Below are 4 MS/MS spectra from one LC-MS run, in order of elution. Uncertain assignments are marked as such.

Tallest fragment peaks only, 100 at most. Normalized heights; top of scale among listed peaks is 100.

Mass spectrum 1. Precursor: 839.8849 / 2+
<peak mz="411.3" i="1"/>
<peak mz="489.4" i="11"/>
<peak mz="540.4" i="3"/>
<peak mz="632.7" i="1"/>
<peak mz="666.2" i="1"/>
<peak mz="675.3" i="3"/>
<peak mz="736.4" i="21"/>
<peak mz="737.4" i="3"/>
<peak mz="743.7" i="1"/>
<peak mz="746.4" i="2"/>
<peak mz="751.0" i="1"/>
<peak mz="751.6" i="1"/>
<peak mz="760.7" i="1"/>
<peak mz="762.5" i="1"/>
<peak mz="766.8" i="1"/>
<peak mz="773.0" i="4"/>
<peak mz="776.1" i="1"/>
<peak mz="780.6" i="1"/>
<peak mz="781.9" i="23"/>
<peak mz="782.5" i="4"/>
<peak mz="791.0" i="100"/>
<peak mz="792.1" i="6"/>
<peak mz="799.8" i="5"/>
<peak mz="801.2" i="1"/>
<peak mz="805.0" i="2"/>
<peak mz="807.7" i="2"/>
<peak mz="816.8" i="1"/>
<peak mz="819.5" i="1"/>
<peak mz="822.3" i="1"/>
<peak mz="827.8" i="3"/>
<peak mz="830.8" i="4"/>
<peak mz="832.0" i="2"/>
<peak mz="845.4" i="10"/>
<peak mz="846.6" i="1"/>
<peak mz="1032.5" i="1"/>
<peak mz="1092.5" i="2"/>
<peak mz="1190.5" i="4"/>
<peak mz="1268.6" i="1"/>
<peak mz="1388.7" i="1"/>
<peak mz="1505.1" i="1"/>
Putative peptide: [+229.1629]-SGDGEST[+79.9663]PVEHVR, secure
Assigned peaks: {"540.4": "y(4)", "736.4": "y(6)", "1190.5": "y(10)", "489.4": "b(3)", "675.3": "b(5)", "1268.6": "b(10)", "819.5": "y(7)-H3PO4", "845.4": "b(7)-H3PO4", "791.0": "precursor-H3PO4++", "830.8": "precursor-H2O++", "737.4": "y(6) 13C", "846.6": "b(7)-H3PO4 13C"}

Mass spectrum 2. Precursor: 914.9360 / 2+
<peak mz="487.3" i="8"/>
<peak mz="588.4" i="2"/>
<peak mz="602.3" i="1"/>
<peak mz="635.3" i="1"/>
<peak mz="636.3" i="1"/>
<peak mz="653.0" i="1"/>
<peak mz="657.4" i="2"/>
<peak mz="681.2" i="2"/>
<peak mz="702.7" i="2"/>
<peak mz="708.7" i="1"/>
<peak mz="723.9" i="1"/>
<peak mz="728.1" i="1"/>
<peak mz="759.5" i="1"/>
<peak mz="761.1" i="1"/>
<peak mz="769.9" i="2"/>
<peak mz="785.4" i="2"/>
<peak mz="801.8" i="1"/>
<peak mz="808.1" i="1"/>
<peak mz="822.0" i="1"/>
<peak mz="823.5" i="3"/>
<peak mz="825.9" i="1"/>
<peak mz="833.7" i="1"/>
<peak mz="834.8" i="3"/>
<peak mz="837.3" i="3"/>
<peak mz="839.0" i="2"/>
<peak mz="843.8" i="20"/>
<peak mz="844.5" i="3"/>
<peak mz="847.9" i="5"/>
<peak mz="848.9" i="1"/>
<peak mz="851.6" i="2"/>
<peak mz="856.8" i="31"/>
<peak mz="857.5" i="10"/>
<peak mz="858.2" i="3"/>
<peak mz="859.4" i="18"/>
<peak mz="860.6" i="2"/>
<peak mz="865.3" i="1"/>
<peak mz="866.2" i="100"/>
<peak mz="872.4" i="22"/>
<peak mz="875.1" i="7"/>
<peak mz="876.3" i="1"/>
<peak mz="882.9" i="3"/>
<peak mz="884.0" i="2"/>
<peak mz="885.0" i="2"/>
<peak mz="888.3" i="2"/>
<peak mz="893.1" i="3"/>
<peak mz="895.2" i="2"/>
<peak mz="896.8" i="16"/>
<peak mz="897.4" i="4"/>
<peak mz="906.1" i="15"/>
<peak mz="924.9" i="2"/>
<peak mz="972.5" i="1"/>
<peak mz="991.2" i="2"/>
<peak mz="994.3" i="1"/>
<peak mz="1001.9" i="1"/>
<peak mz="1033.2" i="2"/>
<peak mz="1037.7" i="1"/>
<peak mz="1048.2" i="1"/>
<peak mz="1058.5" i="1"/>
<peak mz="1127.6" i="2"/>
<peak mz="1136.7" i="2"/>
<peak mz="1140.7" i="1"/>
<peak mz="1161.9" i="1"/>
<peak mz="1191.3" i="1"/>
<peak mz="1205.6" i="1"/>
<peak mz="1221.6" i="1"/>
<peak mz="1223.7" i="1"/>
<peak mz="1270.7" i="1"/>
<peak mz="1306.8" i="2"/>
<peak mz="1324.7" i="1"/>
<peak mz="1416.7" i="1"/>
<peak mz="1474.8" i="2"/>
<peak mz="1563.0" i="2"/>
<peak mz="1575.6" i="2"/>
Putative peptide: [+229.1629]-TGSVQTS[+79.9663]PSSTPGTGR, favoured or [+229.1629]-TGSVQT[+79.9663]SPSSTPGTGR, outside chance
Assigned peaks, assuming the first: {"487.3": "y(5)", "588.4": "y(6)", "859.4": "y(9)", "785.4": "b(6)-H2O", "872.4": "b(7)-H3PO4", "866.2": "precursor-H3PO4++", "906.1": "precursor-H2O++"}

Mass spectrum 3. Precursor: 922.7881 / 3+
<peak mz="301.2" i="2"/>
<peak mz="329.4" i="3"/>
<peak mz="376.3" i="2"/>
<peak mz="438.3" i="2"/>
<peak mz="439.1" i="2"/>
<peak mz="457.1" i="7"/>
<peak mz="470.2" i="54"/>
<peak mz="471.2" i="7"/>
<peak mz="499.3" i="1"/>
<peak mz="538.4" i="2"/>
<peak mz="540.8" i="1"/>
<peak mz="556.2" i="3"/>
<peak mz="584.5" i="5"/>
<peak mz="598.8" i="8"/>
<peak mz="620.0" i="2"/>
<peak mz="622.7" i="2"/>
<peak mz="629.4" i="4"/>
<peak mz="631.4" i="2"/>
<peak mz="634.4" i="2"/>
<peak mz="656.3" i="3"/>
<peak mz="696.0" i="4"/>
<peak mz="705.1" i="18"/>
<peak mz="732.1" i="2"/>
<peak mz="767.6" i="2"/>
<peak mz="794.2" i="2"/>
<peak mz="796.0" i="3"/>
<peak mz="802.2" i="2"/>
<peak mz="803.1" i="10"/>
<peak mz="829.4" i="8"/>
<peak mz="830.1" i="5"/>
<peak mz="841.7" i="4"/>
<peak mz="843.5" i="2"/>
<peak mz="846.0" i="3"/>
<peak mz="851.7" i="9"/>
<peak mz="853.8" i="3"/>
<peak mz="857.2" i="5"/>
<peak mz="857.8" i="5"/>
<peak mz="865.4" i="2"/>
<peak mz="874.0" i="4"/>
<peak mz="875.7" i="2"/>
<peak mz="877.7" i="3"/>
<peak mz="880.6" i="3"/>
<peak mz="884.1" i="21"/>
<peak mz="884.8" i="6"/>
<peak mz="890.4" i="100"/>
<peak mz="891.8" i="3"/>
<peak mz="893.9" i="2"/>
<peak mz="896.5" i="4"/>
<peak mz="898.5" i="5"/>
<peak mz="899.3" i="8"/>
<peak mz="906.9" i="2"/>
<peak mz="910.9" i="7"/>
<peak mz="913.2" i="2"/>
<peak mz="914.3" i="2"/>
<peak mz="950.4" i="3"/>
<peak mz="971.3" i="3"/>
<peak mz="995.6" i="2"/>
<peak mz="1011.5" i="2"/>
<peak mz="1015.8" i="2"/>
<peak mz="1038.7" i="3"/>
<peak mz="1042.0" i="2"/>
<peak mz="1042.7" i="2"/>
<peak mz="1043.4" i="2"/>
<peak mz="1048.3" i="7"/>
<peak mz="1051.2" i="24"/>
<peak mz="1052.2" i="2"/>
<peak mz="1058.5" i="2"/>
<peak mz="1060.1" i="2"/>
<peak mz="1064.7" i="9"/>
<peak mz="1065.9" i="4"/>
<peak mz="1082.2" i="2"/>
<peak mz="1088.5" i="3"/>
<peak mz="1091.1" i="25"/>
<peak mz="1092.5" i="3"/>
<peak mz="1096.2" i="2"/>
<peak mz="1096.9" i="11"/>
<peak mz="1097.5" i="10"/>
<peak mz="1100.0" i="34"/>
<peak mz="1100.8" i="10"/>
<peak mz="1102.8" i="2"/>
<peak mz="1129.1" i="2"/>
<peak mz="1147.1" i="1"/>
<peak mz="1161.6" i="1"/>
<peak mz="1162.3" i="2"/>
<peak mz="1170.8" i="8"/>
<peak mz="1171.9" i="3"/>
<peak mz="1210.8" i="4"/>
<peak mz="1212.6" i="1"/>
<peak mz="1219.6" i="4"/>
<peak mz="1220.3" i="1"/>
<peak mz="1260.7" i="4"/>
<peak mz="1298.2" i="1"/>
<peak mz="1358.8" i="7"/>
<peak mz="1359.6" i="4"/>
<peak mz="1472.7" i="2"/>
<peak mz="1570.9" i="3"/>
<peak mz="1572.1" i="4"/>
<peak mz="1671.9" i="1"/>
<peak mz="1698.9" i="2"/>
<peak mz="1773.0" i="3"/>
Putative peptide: [+229.1629]-VPSAPGQES[+79.9663]PVPDTK[+229.1629]ST[+79.9663]PPTR, probable or [+229.1629]-VPSAPGQES[+79.9663]PVPDTK[+229.1629]S[+79.9663]TPPTR, outside chance
Assigned peaks, assuming the first: {"470.2": "y(4)", "598.8": "y(8)++", "705.1": "y(10)++", "803.1": "y(12)++", "1219.6": "y(20)++", "329.4": "b(1)", "584.5": "b(4)", "1358.8": "b(11)", "1570.9": "b(13)", "1058.5": "b(16)++", "1170.8": "y(20)-H3PO4++", "1064.7": "b(9)-H3PO4", "1161.6": "b(10)-H3PO4", "1260.7": "b(11)-H3PO4", "1472.7": "b(13)-H3PO4", "1100.0": "b(17)-H3PO4++", "890.4": "precursor-H3PO4+++", "471.2": "y(4) 13C", "1065.9": "b(9)-H3PO4 13C", "1359.6": "b(11) 13C"}

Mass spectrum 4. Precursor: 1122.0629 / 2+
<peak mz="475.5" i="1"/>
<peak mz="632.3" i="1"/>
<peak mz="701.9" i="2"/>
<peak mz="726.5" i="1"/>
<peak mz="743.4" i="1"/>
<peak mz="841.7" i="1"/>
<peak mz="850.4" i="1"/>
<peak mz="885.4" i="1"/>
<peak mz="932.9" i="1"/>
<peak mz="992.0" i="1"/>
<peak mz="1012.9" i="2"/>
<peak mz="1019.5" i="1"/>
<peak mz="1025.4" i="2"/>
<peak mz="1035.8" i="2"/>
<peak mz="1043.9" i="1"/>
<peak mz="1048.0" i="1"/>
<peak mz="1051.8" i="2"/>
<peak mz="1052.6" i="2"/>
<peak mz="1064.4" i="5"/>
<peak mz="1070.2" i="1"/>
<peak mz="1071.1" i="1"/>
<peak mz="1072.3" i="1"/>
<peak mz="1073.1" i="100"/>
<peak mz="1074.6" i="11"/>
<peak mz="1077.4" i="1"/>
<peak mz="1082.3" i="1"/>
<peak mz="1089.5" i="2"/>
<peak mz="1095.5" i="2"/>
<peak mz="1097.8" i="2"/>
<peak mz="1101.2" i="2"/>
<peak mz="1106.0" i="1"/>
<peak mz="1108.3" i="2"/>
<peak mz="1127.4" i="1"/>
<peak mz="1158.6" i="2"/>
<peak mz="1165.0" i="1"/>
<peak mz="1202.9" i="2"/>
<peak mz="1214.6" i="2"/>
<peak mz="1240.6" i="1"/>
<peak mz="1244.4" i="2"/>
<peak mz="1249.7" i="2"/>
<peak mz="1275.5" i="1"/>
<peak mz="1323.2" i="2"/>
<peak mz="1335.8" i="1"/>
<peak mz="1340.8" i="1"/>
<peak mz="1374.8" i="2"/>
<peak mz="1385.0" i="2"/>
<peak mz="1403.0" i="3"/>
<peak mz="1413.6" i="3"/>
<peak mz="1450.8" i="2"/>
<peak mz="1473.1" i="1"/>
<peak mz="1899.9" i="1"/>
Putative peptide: [+229.1629]-SES[+79.9663]LDEEEK[+229.1629]LELQR, uncertain or [+229.1629]-S[+79.9663]ESLDEEEK[+229.1629]LELQR, outside chance
Assigned peaks, assuming the first: {"1403.0": "y(9)", "701.9": "y(9)++", "743.4": "b(5)-H3PO4", "1073.1": "precursor-H3PO4++"}

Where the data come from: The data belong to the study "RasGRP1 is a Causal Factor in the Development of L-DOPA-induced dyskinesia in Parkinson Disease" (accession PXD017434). Organism(s): Mus musculus. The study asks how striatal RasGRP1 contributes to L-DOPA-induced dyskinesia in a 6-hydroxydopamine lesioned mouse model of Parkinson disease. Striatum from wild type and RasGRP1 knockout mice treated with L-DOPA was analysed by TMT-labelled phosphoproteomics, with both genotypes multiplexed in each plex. Experimental condition: material: striatum; treatment: L-DOPA; extract: phosphopeptide enrichment (Fe-NTA). The proteins were cleaved with trypsin. Recorded with CID fragmentation (instrument: Orbitrap Fusion). Low-resolution MS/MS; allow 0.5 m/z on fragment masses.